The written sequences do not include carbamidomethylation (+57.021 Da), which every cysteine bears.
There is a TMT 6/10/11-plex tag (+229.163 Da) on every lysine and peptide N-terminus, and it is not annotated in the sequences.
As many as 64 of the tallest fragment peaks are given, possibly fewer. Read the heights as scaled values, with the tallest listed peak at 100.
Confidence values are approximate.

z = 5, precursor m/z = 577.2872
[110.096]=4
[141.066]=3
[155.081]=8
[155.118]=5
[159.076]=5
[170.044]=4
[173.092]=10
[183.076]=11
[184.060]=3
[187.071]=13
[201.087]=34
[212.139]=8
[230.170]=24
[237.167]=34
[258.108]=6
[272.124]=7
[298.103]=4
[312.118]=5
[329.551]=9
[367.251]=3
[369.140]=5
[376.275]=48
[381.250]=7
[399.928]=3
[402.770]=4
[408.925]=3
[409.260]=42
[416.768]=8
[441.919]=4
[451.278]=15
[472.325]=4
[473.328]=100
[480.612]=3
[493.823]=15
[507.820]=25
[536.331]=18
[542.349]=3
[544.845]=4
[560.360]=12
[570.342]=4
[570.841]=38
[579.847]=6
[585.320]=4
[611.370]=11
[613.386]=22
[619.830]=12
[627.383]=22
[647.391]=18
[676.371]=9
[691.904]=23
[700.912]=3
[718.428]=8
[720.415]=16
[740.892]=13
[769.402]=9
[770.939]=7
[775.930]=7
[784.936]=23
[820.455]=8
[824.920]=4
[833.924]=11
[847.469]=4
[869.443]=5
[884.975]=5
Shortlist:
  SSKAS[Phospho]LGS[Phospho]LEGEAEAEASSPK (95%)
Mass error: +1.0 ppm | Source protein: Neuroblast differentiation-associated protein AHNAK (AHNAK, Q09666) | Location: 5745-5765 | Observed mass: 2881.400 Da
Fragment assignments:
376.275  y1+
473.328  y2+
237.167  y2++
560.360  y3+
647.391  y4+
718.428  y5+
847.469  y6+
381.250  b3++
416.768  b4++
585.320  b7++
542.349  y3-H2O+
451.278  b5-H3PO4++
507.820  b6-H3PO4++
536.331  b7-H3PO4++
619.830  b8-H3PO4++
676.371  b9-H3PO4++
740.892  b10-H3PO4++
769.402  b11-H3PO4++
833.924  b12-H3PO4++
869.443  b13-H3PO4++
141.066  internal AS-H2O
159.076  internal AS
173.092  internal EA-CO
183.076  internal EA-H2O
187.071  internal EG
201.087  internal EA
258.108  internal GEA
272.124  internal AEA
230.170  whole tag

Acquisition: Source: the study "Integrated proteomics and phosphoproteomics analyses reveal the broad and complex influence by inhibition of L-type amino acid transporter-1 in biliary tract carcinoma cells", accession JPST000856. Organism: Homo sapiens. The sample: strain: KKU-213; material: biliary tract cancer cells; extract: IMAC phosphopeptide enrichment. The digesting enzyme was trypsin. The spectra were recorded on Q Exactive.